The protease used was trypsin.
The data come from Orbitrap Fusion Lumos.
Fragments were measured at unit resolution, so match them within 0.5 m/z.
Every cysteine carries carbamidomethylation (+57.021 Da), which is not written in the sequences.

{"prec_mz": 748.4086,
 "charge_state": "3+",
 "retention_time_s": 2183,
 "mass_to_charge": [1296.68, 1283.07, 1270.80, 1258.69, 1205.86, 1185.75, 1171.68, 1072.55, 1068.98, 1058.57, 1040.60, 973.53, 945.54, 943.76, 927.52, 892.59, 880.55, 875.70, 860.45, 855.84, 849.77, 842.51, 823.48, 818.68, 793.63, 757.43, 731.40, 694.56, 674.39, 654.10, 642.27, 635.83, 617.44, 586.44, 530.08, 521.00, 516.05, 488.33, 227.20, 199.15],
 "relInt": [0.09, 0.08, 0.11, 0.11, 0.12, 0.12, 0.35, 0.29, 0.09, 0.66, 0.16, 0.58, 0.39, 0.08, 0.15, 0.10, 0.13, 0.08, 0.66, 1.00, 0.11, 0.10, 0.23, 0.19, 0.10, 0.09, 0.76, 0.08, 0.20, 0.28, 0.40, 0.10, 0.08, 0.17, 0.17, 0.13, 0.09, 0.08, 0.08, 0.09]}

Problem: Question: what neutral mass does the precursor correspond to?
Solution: Computed: 2242.204 Da. Method: (m/z − 1.00728) × 3.

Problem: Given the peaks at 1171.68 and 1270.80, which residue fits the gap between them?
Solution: The residue matching the gap of 99.12 is valine (V), residue mass 99.07.

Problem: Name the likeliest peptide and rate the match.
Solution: LSTIKDADTILVLEGGEIAER
Probability: 0.99

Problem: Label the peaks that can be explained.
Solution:
- y4, 488.33
- y5, 617.44
- y6, 674.39
- y7, 731.40
- y8, 860.45
- y9, 973.53
- y10, 1072.55
- y11, 1185.75
- y15^2, 793.63
- b9, 945.54
- b10, 1058.57
- b10^2, 530.08
- b11, 1171.68
- b11^2, 586.44
- b12, 1270.80
- b12^2, 635.83
- b14^2, 757.43
- b9-H2O, 927.52
- b10-H2O, 1040.60
- b10-H2O^2, 521.00

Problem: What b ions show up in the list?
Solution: b9, b10, b11, b12 and b14.

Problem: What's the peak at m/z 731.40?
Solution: The signal at m/z 731.40 corresponds to y7, namely the last 7 residues (GGEIAER), charge 1+.